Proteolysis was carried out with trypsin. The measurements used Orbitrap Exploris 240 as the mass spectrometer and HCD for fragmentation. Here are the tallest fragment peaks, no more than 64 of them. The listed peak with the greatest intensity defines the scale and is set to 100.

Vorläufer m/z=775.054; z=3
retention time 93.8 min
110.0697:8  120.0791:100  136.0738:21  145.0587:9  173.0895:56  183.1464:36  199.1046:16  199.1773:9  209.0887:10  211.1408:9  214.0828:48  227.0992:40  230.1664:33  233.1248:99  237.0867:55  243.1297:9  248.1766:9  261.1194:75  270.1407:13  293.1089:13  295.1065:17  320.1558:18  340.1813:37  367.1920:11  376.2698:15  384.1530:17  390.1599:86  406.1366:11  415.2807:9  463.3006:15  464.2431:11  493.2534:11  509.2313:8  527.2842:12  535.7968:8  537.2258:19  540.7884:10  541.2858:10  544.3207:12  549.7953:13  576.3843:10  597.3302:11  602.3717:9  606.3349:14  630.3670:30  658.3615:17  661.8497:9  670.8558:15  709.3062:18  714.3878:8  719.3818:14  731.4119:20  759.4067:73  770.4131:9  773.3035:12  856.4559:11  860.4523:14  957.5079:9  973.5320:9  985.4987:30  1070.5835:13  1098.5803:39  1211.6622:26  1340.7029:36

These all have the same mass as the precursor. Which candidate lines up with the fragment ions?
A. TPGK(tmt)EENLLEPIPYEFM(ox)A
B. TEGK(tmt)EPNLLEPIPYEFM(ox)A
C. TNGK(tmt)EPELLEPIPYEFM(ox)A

Best fit: C

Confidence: almost certain
Peaks accounted for:
m/z 120.0791: imm(F)
m/z 390.1599: internal-PYE
m/z 759.4067: b5
m/z 173.0895: y2-CH4SO
m/z 237.0867: y2
m/z 1098.5803: b8
m/z 340.1813: internal-PEL
m/z 1340.7029: b10
m/z 230.1664: whole tag
m/z 985.4987: b7
m/z 630.3670: b4
m/z 1211.6622: b9
m/z 136.0738: imm(Y)
m/z 731.4119: a5
m/z 537.2258: internal-PYEF
m/z 709.3062: y6-CH4SO
m/z 320.1558: y3-CH4SO
m/z 658.3615: internal-NGK(tmt)E
m/z 384.1530: y3
m/z 670.8558: b10 2+
m/z 719.3818: b11 2+
m/z 606.3349: b9 2+
m/z 549.7953: b8 2+
m/z 1070.5835: a8
m/z 773.3035: y6
m/z 544.3207: internal-GK(tmt)E
m/z 597.3302: b9-H2O 2+
m/z 856.4559: b6
m/z 493.2534: b7 2+
m/z 541.2858: b8-NH3 2+
m/z 540.7884: b8-H2O 2+
m/z 602.3717: a4
m/z 661.8497: b10-H2O 2+
m/z 957.5079: a7